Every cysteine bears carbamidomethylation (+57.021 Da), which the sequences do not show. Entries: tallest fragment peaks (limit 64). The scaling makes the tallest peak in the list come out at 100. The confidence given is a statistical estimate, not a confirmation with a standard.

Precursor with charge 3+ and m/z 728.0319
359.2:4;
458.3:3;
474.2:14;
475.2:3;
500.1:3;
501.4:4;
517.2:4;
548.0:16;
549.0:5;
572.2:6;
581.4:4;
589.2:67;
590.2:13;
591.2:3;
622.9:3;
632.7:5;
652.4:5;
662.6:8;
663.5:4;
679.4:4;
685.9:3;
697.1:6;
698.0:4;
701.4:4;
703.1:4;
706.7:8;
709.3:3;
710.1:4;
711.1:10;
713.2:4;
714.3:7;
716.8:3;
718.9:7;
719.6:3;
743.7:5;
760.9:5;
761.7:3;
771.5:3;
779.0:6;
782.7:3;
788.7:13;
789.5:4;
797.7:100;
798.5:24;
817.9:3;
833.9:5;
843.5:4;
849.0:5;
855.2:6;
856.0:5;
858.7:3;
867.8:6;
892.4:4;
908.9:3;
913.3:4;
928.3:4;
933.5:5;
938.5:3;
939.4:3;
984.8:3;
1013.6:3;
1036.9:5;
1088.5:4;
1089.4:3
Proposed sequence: RSDDDPSVTDRFELFIGGR (confident)
Mods: none | Calculated mass: 2181.0451 Da | Precursor error: +13.2 ppm | Intensity explained: 50% | Cleavages seen: 5 of 18 | Observed mass: 2181.074 Da | Residues the ladder does not order: R1-D3, P6-D10, R11-E13, L14-R19
Matched peaks: b(3) (359.2) | b(4) (474.2) | b(4) M+1 (475.2) | y(9) 2+ (548.0) | b(5) (589.2) | b(5) M+1 (590.2) | y(6) (662.6) | y(6) M+1 (663.5) | y(14)-H2O 2+ (788.7) | y(14) 2+ (797.7) | b(10) (1088.5) | b(10) M+1 (1089.4)

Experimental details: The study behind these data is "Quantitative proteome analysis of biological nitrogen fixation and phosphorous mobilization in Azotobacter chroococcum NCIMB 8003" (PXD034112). Experimental condition: organism: Azotobacter chroococcum; strain: NCIMB 8003; material: cells. The digest was prepared with trypsin. Instrument and fragmentation method: Orbitrap Fusion, CID. Expect fragment mass errors of up to 0.5 m/z.